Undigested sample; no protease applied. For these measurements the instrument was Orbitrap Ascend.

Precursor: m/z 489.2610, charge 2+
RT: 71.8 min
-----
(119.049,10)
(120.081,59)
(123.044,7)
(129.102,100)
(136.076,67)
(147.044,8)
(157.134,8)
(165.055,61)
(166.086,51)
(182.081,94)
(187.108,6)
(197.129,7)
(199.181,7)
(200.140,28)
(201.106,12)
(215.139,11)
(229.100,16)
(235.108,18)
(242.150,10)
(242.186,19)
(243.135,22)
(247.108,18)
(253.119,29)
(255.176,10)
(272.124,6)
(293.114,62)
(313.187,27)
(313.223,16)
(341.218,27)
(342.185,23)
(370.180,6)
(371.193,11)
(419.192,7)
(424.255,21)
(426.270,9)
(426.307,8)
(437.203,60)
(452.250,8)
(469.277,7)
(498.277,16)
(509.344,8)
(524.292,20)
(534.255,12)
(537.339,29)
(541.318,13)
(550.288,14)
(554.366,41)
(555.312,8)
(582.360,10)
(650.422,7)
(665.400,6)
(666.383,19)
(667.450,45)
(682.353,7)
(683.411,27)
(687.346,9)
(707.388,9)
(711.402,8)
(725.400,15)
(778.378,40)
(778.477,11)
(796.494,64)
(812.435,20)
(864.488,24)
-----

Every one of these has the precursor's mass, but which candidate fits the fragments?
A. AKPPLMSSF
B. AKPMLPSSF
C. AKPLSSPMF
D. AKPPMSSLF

(B)
The counts of b and y ions that match are 6 for A, 9 for B, 4 for C and 4 for D.

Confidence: firm
Peak identities: 120.08 [immonium F] | 166.09 [y1] | 200.14 [b2] | 235.11 [y2-18] | 253.12 [y2] | 272.12 [int(PSS)] | 342.19 [int(PML)] | 419.19 [y4-18] | 437.20 [y4] | 524.29 [b5-17] | 541.32 [b5] | 550.29 [y5] | 707.39 [b7-18] | 725.40 [b7] | 778.38 [y7] | 812.44 [b8]